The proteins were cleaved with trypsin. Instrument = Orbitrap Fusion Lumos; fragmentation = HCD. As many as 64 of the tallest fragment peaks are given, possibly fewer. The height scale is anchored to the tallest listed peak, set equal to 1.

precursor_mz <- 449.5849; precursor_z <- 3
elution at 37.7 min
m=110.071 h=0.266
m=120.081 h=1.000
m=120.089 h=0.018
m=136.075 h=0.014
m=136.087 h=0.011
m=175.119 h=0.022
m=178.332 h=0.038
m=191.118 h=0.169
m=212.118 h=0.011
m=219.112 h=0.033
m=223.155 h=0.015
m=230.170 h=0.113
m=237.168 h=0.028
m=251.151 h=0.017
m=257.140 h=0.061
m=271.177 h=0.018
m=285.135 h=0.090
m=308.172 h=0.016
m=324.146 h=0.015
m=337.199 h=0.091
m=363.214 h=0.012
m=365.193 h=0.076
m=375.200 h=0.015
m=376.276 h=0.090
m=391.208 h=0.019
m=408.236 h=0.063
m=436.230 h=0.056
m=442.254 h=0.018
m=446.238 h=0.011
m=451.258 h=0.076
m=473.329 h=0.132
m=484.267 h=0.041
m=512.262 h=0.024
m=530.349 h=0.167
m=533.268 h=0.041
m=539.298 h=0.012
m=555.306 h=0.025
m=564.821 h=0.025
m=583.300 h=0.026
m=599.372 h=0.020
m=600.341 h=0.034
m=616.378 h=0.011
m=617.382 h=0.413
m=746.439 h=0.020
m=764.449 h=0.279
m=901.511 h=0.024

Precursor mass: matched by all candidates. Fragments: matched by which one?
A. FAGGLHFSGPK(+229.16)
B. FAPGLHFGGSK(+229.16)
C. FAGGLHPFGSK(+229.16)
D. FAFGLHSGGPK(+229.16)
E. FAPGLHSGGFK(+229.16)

Option A, FAGGLHFSGPK(+229.16). Matched b and y ions by option: 13 for A, 4 for B, 9 for C, 7 for D and 4 for E.

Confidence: 0.99
Peak labels:
imm(H)	110.071
imm(F)	120.081
a2	191.118
b2	219.112
int(LH-CO)	223.155
whole tag	230.170
y2++	237.168
int(LH)	251.151
int(HF-CO)	257.140
int(HF)	285.135
int(GLH)	308.172
int(GGLH)	365.193
y1	376.276
y6-H2O++	442.254
b5	446.238
y6++	451.258
y2	473.329
y3	530.349
a6	555.306
y9++	564.821
b6	583.300
y4-H2O	599.372
y10++	600.341
y4	617.382
y5-H2O	746.439
y5	764.449
y6	901.511